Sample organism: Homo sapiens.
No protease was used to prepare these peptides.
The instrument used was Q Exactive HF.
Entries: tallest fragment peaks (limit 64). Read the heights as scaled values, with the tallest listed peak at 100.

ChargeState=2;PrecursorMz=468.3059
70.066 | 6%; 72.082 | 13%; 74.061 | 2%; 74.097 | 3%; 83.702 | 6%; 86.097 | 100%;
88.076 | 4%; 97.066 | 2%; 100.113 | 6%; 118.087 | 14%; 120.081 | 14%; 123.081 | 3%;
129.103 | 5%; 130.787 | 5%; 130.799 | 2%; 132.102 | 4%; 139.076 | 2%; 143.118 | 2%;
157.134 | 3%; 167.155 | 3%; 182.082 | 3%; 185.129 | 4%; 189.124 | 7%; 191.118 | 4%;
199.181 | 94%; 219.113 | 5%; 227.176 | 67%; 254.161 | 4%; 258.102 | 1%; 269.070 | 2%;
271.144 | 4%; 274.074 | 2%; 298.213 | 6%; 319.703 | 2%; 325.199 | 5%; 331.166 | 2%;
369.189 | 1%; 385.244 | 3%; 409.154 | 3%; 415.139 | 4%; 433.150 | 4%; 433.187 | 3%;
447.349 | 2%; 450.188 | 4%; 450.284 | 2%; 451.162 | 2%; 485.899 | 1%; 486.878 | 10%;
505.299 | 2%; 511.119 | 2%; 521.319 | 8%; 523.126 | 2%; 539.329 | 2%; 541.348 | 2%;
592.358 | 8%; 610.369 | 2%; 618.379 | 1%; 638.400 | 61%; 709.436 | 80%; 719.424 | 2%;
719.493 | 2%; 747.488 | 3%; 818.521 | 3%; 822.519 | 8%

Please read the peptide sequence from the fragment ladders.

From precursor m/z 468.3059 and charge 2+, the neutral mass comes to 934.597 Da.

y ladder as read from the C-terminus, with water plus a proton (19.018) as the base:
y1 118.087: +99.069 = V
y2 189.124: +71.037 = A
y4 385.244: +196.120 = tentatively P + V, order unknown
y5 541.348: +156.104 = R
y6 638.400: +97.052 = P
y7 709.436: +71.036 = A
y8 822.519: +113.083 = L/I
From the final y ion to the full peptide (MH+): 113.09 = L/I

b series, read from the N-terminus, starting from a proton (1.007):
b2 227.176: +226.169 = a mass that would fit L/I + L/I
b3 298.213: +71.037 = A
b 747.488: +449.275 = a gap (residues unknown)
b 818.521: +71.033 = A
Step from the last b ion to MH+ less water: 99.07 = V

These steps get as far as LLAPR[gap 196.120]AV, leaving the gaps open. Leu and Ile weigh the same, so both are written L.

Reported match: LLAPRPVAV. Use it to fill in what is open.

PV weighs 196.121, for the gap of 196.120.
Its calculated mass is 934.596 Da, and the precursor gives 934.597.

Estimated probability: 99%
Fragment assignments: 70.07 = Imm-P, 72.08 = Imm-V, 86.10 = Imm-L/I, 118.09 = y1, 157.13 = internal LA-CO, 185.13 = internal LA, 189.12 = y2, 199.18 = a2, 227.18 = b2, 254.16 = internal PR, 298.21 = b3, 319.70 = y6 2+, 325.20 = internal APR, 385.24 = y4, 450.28 = internal PRPV, 521.32 = internal PRPVA, 541.35 = y5, 638.40 = y6, 709.44 = y7, 719.49 = a7, 747.49 = b7, 818.52 = b8, 822.52 = y8